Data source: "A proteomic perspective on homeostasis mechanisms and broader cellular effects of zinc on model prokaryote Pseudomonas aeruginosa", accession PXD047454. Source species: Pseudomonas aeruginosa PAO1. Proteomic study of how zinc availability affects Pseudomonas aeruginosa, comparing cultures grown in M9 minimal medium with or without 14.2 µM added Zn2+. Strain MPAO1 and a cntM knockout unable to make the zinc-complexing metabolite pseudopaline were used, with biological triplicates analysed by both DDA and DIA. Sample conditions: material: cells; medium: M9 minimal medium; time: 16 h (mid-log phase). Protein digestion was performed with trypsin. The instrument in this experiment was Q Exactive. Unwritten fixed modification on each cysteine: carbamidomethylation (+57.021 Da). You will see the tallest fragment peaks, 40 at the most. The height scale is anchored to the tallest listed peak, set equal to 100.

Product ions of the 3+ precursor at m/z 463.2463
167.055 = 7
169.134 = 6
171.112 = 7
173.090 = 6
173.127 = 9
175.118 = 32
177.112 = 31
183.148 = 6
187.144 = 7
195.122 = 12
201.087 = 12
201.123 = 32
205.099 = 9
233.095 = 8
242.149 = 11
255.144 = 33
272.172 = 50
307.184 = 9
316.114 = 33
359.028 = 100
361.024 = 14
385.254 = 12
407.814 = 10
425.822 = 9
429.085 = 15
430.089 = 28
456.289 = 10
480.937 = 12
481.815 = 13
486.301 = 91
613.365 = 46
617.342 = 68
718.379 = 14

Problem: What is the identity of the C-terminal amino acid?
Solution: R, that is, arginine.

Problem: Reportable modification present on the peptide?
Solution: No, there is none to report.

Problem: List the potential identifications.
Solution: AGLAEDLTMTLPR [99%]

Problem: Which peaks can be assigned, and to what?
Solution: y4 486.301; y5 617.342; y2 272.172; y2-NH3 255.144; int. AED 316.114; y1 175.118; int. AE 201.087; y3 385.254; b3 242.149; int. TM-CO 205.099; int. TM 233.095; int. GL 171.112; int. AE-CO 173.090

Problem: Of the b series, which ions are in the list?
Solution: b3.